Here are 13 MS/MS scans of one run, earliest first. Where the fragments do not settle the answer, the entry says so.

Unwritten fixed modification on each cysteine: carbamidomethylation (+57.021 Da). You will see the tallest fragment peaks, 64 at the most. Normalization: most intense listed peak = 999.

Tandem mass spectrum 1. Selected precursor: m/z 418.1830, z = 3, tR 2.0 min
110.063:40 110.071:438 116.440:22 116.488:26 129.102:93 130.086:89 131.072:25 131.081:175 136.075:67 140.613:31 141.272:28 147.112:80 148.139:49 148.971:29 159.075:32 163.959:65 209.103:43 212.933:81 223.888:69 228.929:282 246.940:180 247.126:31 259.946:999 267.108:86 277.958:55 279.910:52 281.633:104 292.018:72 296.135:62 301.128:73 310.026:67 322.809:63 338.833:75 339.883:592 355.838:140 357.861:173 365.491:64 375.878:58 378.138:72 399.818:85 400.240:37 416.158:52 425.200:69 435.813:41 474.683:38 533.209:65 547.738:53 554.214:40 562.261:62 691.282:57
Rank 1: no confident match

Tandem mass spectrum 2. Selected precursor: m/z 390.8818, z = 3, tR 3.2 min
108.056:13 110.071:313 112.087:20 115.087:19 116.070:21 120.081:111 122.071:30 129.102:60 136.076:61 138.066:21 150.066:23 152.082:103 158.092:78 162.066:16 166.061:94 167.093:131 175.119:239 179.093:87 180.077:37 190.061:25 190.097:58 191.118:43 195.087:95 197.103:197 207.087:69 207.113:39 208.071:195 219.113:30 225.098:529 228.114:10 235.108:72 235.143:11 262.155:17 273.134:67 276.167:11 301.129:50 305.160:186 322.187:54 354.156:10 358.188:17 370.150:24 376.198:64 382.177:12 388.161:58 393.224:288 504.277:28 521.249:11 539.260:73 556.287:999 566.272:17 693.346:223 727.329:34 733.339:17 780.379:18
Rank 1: not identified

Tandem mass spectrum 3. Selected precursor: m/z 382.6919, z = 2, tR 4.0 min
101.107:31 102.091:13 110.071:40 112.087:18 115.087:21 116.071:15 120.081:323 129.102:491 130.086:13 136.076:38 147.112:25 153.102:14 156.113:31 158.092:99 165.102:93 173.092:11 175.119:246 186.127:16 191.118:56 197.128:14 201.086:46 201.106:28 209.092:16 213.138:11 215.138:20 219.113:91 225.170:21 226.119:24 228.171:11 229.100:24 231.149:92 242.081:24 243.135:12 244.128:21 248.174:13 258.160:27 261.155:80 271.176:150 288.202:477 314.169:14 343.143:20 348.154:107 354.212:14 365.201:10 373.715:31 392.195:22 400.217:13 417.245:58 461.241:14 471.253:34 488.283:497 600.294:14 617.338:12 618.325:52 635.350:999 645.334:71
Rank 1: unknown

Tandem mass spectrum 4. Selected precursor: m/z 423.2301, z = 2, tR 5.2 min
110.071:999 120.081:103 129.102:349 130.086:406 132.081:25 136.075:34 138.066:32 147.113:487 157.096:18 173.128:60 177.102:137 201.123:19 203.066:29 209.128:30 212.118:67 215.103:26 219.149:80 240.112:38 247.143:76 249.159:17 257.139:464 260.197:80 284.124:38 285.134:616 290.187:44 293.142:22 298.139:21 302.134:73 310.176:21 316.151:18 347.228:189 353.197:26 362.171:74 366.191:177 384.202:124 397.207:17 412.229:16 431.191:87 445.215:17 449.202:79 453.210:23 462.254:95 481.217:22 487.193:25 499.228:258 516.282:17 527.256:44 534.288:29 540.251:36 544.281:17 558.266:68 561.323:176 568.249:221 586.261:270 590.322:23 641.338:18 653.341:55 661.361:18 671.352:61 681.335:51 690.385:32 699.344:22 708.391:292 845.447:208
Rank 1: HFTEAIK - possible
Ions assigned:
147.113: y1
260.197: y2
561.323: y5
708.391: y6
285.134: b2
586.261: b5
699.344: b6
129.102: y1-18
130.086: y1-17
690.385: y6-18
568.249: b5-18
681.335: b6-18
257.139: a2
558.266: a5
671.352: a6
845.447: precursor
284.124: int TEA-18
302.134: int TEA
449.202: int FTEA
110.071: imm H
120.081: imm F

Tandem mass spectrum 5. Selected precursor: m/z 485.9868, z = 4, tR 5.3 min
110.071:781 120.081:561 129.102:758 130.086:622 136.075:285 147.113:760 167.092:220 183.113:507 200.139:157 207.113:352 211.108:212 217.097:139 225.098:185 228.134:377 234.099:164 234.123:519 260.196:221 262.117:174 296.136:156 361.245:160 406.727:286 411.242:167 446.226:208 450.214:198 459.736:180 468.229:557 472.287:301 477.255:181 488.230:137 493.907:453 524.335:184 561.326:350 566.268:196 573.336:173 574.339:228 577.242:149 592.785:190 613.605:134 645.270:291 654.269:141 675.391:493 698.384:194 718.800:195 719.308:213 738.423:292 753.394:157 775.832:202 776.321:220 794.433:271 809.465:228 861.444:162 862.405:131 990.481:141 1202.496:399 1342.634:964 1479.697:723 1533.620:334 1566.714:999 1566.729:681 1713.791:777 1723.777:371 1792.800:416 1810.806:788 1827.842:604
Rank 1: no peptide assigned

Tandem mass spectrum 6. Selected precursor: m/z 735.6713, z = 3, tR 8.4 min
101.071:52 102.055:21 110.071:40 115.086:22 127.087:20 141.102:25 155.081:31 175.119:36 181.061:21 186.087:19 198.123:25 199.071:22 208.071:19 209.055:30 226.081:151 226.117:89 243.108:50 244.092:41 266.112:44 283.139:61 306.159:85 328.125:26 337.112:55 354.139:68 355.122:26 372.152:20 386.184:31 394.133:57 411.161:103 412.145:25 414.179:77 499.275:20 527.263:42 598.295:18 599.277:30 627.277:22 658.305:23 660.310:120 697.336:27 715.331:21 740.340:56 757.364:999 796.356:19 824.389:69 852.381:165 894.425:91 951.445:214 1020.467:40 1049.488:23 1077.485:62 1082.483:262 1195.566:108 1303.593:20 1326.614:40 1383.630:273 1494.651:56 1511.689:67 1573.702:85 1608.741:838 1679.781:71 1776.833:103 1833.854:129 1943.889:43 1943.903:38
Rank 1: ENQGPAPQGMIMGHPPQEMR - confident
Ions assigned:
175.119: y1
306.159: y2
660.310: y5
757.364: y6
894.425: y7
951.445: y8
1082.483: y9
1195.566: y10
1326.614: y11
1383.630: y12
1511.689: y13
1608.741: y14
1679.781: y15
1776.833: y16
1833.854: y17
244.092: b2
372.152: b3
740.340: y6-17
1494.651: y13-17
796.356: y14-17(2+)
1943.903: y18-18
226.081: b2-18
354.139: b3-18
355.122: b3-17
411.161: b4-18
412.145: b4-17
102.055: a1
127.087: int GP-28
155.081: int GP
186.087: int QG
198.123: int PQ-28
226.117: int PQ
243.108: int NQ
283.139: int QGP
414.179: int PQGM
527.263: int PQGMI
658.305: int PQGMIM
101.071: imm Q
110.071: imm H

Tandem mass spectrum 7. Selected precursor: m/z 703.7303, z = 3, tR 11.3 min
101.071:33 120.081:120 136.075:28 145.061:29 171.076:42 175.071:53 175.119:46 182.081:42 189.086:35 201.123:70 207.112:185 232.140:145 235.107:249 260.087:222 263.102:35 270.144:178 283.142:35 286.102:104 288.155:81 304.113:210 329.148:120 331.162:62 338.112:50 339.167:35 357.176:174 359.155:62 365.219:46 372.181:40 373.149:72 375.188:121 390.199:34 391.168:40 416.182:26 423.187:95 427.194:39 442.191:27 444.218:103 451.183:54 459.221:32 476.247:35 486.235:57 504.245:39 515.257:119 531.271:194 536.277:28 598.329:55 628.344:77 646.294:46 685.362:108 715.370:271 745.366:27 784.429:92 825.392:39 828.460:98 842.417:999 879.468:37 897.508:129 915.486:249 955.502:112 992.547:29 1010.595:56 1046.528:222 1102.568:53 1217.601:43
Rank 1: no peptide assigned

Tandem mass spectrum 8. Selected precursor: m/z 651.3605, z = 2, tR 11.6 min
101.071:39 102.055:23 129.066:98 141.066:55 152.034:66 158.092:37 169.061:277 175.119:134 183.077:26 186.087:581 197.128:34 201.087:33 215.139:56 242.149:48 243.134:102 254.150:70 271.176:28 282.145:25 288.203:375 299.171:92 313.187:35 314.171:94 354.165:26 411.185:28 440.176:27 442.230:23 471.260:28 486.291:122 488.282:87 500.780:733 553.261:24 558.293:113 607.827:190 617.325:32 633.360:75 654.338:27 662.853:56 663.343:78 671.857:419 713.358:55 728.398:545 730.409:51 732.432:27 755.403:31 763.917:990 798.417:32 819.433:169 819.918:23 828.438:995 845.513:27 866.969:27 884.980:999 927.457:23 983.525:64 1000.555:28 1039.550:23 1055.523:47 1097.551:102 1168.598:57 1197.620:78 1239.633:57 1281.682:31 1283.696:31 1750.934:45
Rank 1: QAEQLVFPLEK - possible
Ions assigned:
486.291: y4
633.360: y5
732.432: y6
845.513: y7
183.077: b2-17
440.176: b4-17
553.261: b5-17
798.417: b7-18
101.071: a1
102.055: imm E

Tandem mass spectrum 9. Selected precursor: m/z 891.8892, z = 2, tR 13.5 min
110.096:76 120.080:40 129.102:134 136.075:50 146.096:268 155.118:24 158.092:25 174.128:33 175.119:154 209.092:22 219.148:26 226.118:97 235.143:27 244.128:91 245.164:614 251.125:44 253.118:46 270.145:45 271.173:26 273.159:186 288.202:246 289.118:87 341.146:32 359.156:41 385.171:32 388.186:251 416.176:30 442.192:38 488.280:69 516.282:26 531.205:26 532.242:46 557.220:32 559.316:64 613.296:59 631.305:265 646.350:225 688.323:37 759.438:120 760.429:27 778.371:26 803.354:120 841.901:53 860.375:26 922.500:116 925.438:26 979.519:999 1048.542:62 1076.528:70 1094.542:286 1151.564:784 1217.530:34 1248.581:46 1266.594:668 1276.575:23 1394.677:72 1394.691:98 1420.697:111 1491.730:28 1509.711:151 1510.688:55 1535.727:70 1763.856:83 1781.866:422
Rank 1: MFSAEYEFFPEETR - possible
Ions assigned:
175.119: y1
631.305: y5
778.371: y6
925.438: y7
1217.530: y9
158.092: y1-17
388.186: y3-17
613.296: y5-18
120.080: imm F
136.075: imm Y

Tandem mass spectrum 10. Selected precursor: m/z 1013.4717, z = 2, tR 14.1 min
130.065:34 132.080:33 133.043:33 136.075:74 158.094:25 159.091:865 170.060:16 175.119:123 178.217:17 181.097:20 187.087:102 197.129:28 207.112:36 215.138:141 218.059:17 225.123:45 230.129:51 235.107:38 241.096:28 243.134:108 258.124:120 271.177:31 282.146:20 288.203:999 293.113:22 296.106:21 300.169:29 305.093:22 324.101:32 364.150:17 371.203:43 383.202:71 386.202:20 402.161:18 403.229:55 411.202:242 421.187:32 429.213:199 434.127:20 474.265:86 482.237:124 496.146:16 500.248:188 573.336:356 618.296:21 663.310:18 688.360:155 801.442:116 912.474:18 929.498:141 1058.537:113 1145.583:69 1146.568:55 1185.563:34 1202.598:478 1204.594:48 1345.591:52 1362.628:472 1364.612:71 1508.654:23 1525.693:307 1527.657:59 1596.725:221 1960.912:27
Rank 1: unidentified

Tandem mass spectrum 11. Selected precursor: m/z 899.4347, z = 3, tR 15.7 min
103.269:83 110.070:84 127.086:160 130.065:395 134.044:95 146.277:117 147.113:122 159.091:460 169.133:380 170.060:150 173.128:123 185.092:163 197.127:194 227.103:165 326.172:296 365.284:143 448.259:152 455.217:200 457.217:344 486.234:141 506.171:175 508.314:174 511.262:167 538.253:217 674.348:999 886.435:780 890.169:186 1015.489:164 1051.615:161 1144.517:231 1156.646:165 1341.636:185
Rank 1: VWGNVVTVEWADPVEEPDPEVMAK - probable
Ions assigned:
147.113: y1
448.259: y4
674.348: y6
886.435: y8
1015.489: y9
1144.517: y10
457.217: b4
169.133: int PV-28
197.127: int PV
227.103: int EP
326.172: int PVE
455.217: int PVEE
486.234: int VEWA
538.253: int PDPEV
159.091: imm W

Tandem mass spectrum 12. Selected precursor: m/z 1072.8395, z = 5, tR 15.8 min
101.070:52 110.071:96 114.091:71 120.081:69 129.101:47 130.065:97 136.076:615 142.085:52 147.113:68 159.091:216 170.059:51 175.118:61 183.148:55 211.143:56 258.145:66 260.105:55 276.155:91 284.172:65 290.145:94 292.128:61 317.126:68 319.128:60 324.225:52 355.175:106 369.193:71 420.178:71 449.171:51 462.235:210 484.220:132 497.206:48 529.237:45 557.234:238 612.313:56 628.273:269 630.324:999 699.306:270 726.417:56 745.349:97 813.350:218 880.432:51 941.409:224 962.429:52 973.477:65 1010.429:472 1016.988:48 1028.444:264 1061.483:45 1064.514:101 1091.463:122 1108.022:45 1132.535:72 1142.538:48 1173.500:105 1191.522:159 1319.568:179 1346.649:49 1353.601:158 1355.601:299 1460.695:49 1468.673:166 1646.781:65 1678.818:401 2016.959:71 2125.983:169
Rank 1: not identified

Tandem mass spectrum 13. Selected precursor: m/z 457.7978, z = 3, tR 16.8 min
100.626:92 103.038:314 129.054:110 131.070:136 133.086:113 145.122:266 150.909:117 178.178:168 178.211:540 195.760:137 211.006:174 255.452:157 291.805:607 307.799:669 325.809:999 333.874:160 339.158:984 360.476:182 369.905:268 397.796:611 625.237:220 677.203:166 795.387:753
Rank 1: unidentified

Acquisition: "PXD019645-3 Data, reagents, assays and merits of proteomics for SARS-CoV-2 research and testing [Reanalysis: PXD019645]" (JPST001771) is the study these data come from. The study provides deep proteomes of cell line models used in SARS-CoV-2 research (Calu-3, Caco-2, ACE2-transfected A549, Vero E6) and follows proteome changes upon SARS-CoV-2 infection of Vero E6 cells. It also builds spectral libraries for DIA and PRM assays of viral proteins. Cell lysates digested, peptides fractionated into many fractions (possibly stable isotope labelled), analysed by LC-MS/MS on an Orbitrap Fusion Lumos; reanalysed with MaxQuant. Digestion was done with trypsin. Mass spectrometer: Orbitrap Fusion Lumos.